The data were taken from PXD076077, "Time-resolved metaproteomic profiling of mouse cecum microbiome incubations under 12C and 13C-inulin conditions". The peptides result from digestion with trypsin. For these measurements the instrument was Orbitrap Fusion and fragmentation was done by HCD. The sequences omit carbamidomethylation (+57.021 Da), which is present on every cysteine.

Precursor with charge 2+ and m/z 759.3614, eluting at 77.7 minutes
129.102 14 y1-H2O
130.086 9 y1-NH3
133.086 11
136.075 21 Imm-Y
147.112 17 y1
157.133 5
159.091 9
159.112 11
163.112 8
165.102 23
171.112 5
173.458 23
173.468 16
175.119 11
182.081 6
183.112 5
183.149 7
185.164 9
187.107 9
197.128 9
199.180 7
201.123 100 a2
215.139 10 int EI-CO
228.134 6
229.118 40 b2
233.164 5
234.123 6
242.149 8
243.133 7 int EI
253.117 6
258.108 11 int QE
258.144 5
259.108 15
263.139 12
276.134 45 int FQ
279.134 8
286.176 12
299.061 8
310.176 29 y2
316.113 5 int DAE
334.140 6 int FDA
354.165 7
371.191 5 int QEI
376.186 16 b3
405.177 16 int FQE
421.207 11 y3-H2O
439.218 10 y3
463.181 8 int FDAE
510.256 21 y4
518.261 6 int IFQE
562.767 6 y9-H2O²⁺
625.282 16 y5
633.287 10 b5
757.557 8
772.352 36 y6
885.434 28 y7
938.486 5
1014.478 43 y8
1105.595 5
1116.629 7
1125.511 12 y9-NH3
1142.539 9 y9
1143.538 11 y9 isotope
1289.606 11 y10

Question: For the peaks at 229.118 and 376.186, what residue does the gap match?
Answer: The gap is 147.068, which matches phenylalanine (F), residue mass 147.068.

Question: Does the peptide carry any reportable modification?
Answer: No, nothing to report.

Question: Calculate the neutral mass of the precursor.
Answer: The expression (m/z − 1.00728) × 2 evaluates to 1516.708 Da.

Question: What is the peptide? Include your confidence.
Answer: DIFQEIFDAEYK [confident, 99%]

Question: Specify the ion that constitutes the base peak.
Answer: Assignment for m/z 201.123: a2, i.e. the first 2 residues (DI), charge 1+, minus CO.

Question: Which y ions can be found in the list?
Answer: y1, y2, y3, y4, y5, y6, y7, y8, y9 and y10.

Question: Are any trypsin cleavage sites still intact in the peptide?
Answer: There are none.

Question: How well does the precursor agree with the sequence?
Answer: Compared with the calculated m/z (759.3616), the error amounts to -0.2 ppm.